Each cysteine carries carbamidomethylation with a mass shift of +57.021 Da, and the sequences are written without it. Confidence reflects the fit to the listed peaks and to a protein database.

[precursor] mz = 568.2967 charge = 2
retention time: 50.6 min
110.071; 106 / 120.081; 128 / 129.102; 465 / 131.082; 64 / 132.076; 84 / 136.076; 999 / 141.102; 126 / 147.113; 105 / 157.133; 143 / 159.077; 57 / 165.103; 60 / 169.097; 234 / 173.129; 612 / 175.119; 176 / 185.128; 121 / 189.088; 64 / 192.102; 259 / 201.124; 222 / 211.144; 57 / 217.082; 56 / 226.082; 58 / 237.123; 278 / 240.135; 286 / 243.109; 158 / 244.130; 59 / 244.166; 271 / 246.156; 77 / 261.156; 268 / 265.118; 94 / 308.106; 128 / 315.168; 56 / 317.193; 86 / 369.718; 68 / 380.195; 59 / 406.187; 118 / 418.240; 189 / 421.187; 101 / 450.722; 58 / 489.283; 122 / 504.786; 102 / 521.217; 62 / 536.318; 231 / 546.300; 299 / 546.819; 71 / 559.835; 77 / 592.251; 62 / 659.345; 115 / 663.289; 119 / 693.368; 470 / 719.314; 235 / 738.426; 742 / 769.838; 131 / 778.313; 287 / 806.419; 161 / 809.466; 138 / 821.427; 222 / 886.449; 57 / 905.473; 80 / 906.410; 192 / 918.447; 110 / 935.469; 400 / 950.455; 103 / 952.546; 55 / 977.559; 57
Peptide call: SLNQFQTAAR [firm]
Modified residues: none | Molecular formula: C48H78N16O16 | Monoisotopic mass: 1134.5782 Da | Precursor mass error: +0.6 ppm | Explained intensity: 28% | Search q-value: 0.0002 | Measured neutral mass: 1134.579 Da
Fragment annotation: F immonium at 120.081; a2 at 173.129; y1 at 175.119; b2 at 201.124; int(TAA) at 244.130; y2 at 246.156; b3 at 315.168; y3 at 317.193; y4 at 418.240; y5 at 546.300; y6 at 693.368; y7 at 821.427; y8-NH3 at 918.447; y8 at 935.469
Likely co-fragmented peptide: YTSEDSLKDAADCAR [z=3] - b2 at 265.118; y3 at 406.187; y4 at 521.217; y5 at 592.251; y6 at 663.289; y7 at 778.313; y8 at 906.410

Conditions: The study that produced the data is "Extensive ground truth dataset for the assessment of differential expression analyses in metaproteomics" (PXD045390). The enzyme used for digestion was trypsin. Instrument and fragmentation method: Orbitrap Exploris 480, HCD.